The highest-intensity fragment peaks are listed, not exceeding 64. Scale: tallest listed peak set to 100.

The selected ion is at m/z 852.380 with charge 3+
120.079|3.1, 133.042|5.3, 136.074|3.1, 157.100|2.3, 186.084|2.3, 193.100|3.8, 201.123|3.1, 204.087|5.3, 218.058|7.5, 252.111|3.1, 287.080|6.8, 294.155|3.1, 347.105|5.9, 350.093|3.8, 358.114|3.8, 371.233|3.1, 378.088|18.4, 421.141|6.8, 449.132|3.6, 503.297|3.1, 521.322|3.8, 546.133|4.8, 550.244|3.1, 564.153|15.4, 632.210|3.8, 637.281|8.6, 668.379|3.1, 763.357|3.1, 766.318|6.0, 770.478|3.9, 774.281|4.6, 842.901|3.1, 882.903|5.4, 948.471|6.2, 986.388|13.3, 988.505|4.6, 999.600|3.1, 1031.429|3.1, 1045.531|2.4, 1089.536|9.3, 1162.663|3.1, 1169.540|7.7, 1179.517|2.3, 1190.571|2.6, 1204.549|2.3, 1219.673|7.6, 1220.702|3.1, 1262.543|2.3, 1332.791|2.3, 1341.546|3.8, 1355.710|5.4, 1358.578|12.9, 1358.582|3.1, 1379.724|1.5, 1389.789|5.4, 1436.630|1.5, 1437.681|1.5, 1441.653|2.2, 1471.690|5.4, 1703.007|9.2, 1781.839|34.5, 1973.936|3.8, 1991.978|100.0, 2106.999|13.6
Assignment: C[Carbamidomethyl]GC[Carbamidomethyl]ADPLPGRLPFQGYESAC[Carbamidomethyl]SGR, probability 99%
Modifications: carbamidomethylation on C1, carbamidomethylation on C3 and carbamidomethylation on C20
Formula: C106H163N33O35S3
Monoisotopic mass: 2554.1151 Da
Intensity explained: 69%
Cleavages seen: 13 of 22
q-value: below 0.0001
Protein match: Sperm microtubule inner protein 6 (SPMIP6, A0A8D1R1W0)
Position in protein: 182-204
Species: Sus scrofa
Residues the ladder does not order: C1-G2, P6-L7, G9-R10, P12-F13, G15-Y16, A19-R23
What each peak is: 1991.978 y(18), 1781.839 y(16), 378.088 b(3), 564.153 b(5), 2106.999 y(19), 986.388 y(9), 1358.578 y(12), 1089.536 y(20)^2, 637.281 y(6), 1169.540 y(21)^2, 218.058 b(2), 766.318 y(7), 882.903 y(16)-17^2, 1471.690 y(13), 133.042 a(1), 546.133 b(5)-18, 774.281 b(7), 350.093 a(3), 521.322 internal-PLPGR, 1341.546 y(12)-17, 1973.936 y(18)-18, 449.132 b(4), 120.079 F immonium, 136.074 Y immonium, 550.244 y(5), 842.901 y(15)^2, 1179.517 b(11)-18, 1441.653 b(13)

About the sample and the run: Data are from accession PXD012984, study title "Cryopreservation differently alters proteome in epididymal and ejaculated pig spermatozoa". Sample organism: Sus scrofa domesticus. The sample: material: spermatozoa. The digesting enzyme was trypsin. Mass spectrometer: TripleTOF 5600.